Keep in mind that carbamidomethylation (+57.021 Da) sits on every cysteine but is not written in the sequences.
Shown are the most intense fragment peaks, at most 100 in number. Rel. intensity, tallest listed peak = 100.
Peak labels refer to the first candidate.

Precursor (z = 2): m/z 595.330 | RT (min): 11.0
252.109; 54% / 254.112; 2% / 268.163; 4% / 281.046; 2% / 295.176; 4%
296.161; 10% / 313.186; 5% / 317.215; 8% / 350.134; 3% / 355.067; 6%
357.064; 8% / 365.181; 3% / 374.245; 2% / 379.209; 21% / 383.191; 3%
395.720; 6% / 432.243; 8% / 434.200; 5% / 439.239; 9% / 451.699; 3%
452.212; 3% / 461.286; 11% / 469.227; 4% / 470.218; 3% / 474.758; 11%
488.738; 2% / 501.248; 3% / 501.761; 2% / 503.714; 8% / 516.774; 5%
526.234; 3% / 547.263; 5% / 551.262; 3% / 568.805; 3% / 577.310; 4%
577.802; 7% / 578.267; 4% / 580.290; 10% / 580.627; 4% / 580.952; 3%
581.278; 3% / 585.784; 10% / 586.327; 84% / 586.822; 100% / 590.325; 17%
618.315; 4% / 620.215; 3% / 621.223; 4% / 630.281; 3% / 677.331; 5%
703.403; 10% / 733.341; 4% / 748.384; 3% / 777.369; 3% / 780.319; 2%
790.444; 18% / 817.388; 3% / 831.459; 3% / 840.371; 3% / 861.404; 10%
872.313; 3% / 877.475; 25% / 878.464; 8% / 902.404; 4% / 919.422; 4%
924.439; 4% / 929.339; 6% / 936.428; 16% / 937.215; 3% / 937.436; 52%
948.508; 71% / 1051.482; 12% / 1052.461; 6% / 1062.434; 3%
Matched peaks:
m/z 586.82: parent-NH3 2+
m/z 586.33: parent-H2O 2+
m/z 948.51: y9
m/z 877.48: y8
m/z 790.44: y7
m/z 590.33: y5
m/z 474.76: y9 2+
m/z 461.29: y4
m/z 296.16: b3-NH3
m/z 703.40: y6
m/z 439.24: y8 2+
m/z 395.72: y7 2+
m/z 313.19: b3
m/z 295.18: b3-H2O
m/z 383.19: b4-NH3
m/z 470.22: b5-NH3
m/z 374.25: y3
Possible identities:
* QIASSIESAKR (prob. 99%)
PTMs: none
Formula: C49H88N16O18
Calculated mass: 1188.6463 Da
Backbone bonds with an ion: 7 of 10
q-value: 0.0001
Neutral mass: 1188.645 Da
Order taken from the database: Q1-I2, A9-R11

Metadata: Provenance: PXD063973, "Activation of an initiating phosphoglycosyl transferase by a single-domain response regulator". Derived from Myxococcus xanthus DK 1622. Recorded for this sample: strain: DK1622 background; material: cells. enzyme=trypsin. Which instrument and fragmentation? Orbitrap Exploris 480 and HCD.